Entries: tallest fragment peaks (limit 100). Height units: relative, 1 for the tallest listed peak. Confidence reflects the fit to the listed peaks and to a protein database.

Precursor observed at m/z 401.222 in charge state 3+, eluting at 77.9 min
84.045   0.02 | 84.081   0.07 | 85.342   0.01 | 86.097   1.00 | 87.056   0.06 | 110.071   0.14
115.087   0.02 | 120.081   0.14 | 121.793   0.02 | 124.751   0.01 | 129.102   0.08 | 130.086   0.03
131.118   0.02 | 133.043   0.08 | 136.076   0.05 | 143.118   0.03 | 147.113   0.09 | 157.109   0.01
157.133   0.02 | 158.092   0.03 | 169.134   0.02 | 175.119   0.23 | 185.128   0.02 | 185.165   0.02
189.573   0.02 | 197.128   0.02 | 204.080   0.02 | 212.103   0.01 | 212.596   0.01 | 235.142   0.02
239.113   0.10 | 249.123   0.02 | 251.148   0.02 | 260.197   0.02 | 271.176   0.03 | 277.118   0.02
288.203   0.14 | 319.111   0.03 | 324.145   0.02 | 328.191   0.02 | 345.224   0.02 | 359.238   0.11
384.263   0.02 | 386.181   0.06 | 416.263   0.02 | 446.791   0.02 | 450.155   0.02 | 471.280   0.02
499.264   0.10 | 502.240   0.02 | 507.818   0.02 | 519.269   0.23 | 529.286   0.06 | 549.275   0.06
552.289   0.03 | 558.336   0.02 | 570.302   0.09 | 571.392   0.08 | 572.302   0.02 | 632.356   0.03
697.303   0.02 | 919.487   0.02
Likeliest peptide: HTFLALC[+57.0215]ALR
P(correct): 0.99
Other contenders: nothing close
Chemical formula: C54H88N16O13S
Calculated mass: 1200.6437 Da
Cleavages seen: 8 of 9
Order not shown by the fragments: H1-T2
Marked peaks: [(86.097, "imm. L/I"), (519.269, "y4"), (175.119, "y1"), (288.203, "y2"), (110.071, "imm. H"), (120.081, "imm. F"), (359.238, "y3"), (499.264, "b4"), (239.113, "b2"), (570.302, "b5"), (133.043, "imm. C(cam)"), (386.181, "b3"), (632.356, "y5"), (271.176, "y2-NH3"), (552.289, "b5-H2O"), (158.092, "y1-NH3"), (157.133, "internal LA-CO"), (185.128, "internal LA"), (502.240, "y4-NH3"), (249.123, "internal TF"), (157.109, "y1-H2O")]

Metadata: Taxon: Homo sapiens. The sample: material: cultured cells; fraction: HILIC fraction 10. Enzymatic digestion was performed using trypsin. Precursor fragmentation: HCD.